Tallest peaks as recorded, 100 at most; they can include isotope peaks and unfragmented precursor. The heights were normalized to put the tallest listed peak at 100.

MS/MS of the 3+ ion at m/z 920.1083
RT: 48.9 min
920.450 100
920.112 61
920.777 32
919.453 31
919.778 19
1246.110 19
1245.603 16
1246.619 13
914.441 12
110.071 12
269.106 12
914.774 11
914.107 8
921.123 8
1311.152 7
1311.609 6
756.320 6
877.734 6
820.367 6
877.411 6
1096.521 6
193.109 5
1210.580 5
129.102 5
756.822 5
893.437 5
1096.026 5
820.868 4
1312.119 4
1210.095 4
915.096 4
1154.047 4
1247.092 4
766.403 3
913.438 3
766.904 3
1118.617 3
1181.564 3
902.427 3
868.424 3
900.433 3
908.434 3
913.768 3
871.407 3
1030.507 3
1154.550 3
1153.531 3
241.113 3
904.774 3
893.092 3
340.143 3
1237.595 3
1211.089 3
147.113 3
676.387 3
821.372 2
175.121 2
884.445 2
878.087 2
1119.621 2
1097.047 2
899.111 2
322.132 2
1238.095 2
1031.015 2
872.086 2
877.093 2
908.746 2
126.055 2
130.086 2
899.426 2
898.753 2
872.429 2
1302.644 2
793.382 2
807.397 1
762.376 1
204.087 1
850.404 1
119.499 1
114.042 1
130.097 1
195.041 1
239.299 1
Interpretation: HMALDMGNEIDTQNRQIDRIMEK 0.90
PTMs: none
Chemical formula: C112H188N36O39S3
Calculated mass: 2757.2997 Da
Intensity explained: 29%
Cleavages seen: 10 of 22
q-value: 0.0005
Organism: Homo sapiens
Neutral mass: 2757.303 Da
Order not fixed by the main ion series: N8-D11, T12-D18, R19-E22
Ions assigned: imm H 110.071, y1-H2O 129.102, y1-NH3 130.086, y1 147.113, a2 241.113, b2 269.106, b3-H2O 322.132, b3 340.143, y5 676.387, b7 756.320, y12 2+ 766.403, y12 2+ isotope 766.904, p-H2O 3+ 914.107, p-H2O 3+ isotope 914.441, p-H2O 3+ 2nd isotope 914.774, y17 2+ 1030.507, y17 2+ isotope 1031.015, y18 2+ 1096.026, y18 2+ isotope 1096.521, y19 2+ 1153.531, y20 2+ 1210.095, y21 2+ 1245.603, y21 2+ isotope 1246.110, y21 2+ 2nd isotope 1246.619, y22 2+ 1311.152

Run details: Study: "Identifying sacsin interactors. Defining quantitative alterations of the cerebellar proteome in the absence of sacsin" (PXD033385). Species in the dataset: Homo sapiens and Mus musculus. Recorded for this sample: strain: C57BL/6; material: cerebellum; genotype: wild type; extract: whole tissue lysate (8 M urea); method: Orbitrap Exploris 480. The protease used was trypsin. Fragmentation | HCD.